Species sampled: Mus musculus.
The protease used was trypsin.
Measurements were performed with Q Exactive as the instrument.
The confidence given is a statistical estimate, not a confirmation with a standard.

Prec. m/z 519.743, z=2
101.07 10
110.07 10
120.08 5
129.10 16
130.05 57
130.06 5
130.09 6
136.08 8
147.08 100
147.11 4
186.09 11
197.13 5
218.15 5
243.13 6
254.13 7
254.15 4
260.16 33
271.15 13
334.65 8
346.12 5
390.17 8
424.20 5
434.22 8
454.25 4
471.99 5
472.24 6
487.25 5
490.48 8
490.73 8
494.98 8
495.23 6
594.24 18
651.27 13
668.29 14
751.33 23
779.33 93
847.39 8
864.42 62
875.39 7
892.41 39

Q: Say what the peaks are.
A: 147.08 [y1]; 260.16 [y2]; 271.15 [b2]; 434.22 [b3]; 594.24 [b4]; 651.27 [b5]; 779.33 [b6]; 390.17 [b6^2+]; 892.41 [b7]; 130.05 [y1-NH3]; 243.13 [y2-NH3]; 254.13 [b2-NH3]; 875.39 [b7-NH3]; 751.33 [a6]; 864.42 [a7]; 186.09 [internal GQ]; 346.12 [internal C[Carbamidomethyl]GQ]; 101.07 [immonium Q]; 136.08 [immonium Y]

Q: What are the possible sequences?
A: NRYC[Carbamidomethyl]GQLQ (prob. 99%)

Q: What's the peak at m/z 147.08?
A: At m/z 147.08 the ion is y1, which denotes the last residue (Q), charge 1+.

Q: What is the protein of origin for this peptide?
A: Keratin, type I cytoskeletal 9 (Krt9, Q6RHW0), residues 381 to 388; the same sequence is also encoded elsewhere (other genes: 1).

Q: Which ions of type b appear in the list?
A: b2, b3, b4, b5, b6 and b7.

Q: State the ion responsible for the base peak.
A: That peak, m/z 147.08, is y1: the last residue (Q), charge 1+.